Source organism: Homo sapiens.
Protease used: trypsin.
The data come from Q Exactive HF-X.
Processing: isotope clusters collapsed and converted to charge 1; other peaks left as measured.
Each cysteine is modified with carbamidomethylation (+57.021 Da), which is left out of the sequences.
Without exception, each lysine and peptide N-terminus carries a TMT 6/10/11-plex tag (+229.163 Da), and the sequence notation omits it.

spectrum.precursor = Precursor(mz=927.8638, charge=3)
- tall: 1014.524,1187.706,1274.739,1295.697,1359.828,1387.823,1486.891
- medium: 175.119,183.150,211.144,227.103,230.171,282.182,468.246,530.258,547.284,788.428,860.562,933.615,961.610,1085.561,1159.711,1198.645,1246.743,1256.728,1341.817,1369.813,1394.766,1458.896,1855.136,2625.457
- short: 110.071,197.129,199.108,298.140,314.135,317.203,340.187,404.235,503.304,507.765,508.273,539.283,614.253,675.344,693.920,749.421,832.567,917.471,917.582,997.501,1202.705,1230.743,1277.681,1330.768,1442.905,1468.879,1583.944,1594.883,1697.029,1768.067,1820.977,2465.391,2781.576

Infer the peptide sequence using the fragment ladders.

In neutral form, the 3+ precursor at m/z 927.8638 has a mass of 2780.570 Da.

Reading from the C-terminal end, the y series starts at water plus a proton (19.018):
y1 175.119: +156.101 = R
y ion 547.284: +372.165 = perhaps W + W
y ion 675.344: +128.060 = Q
y ion 788.428: +113.084 = L/I
y ion 917.471: +129.043 = E
y ion 1014.524: +97.053 = P
y ion 1085.561: +71.037 = A
y ion 1198.645: +113.084 = L/I
y ion 1295.697: +97.052 = P
y ion 1394.766: +99.069 = V
y ion 1594.883: +200.117 = perhaps L/I + S, or T + V (order unknown)
y ion 1820.977: +226.094 = perhaps E + P (order unknown)
y ion 2465.391: +644.414 = an unresolved gap
Beyond the last y ion, up to the whole peptide (MH+): 316.19 = S with the terminal +229.16

From the N-terminus, the b series, with one proton (1.007) as its origin:
b1 317.203: +316.196 = S with the terminal +229.16
b2 404.235: +87.032 = S
b3 503.304: +99.069 = V
b4 860.562: +357.258 = K(+229.16)
b5 961.610: +101.048 = T
b7 1187.706: +226.096 = perhaps E + P (order unknown)
b8 1274.739: +87.033 = S
b9 1387.823: +113.084 = L/I
b10 1486.891: +99.068 = V
b11 1583.944: +97.053 = P
b12 1697.029: +113.085 = L/I
b13 1768.067: +71.038 = A

Sequence with mass gaps: SSVKT[226.096 Da]SLVPLAPELQ[372.165 Da]R. Any L could be I.

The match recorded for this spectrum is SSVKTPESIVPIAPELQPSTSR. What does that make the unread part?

PE weighs 226.095, for the gap of 226.096.
PSTS weighs 372.164, for the gap of 372.165.
Its calculated mass is 2780.569 Da, and the precursor gives 2780.570.

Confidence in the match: 0.99
Matched peaks: [(175.119, "y1+"), (183.150, "internal PI-CO"), (197.129, "internal VP"), (199.108, "internal TP"), (211.144, "internal PI"), (227.103, "internal PE"), (230.171, "tag ion"), (282.182, "internal PIA"), (298.140, "internal APE"), (314.135, "internal PES"), (317.203, "b1+"), (340.187, "internal PEL"), (404.235, "b2+"), (468.246, "internal PELQ"), (503.304, "b3+"), (507.765, "y9++"), (530.258, "y5-NH3+"), (547.284, "y5+"), (675.344, "y6+"), (788.428, "y7+"), (832.567, "a4+"), (860.562, "b4+"), (917.471, "y8+"), (933.615, "a5+"), (961.610, "b5+"), (997.501, "y9-NH3+"), (1014.524, "y9+"), (1085.561, "y10+"), (1159.711, "a7+"), (1187.706, "b7+"), (1198.645, "y11+"), (1246.743, "a8+"), (1256.728, "b8-H2O+"), (1274.739, "b8+"), (1277.681, "y12-H2O+"), (1295.697, "y12+"), (1359.828, "a9+"), (1369.813, "b9-H2O+"), (1387.823, "b9+"), (1394.766, "y13+"), (1458.896, "a10+"), (1468.879, "b10-H2O+"), (1486.891, "b10+"), (1583.944, "b11+"), (1594.883, "y15+"), (1697.029, "b12+"), (1768.067, "b13+"), (1820.977, "y17+"), (2465.391, "y21+"), (2781.576, "prec+")]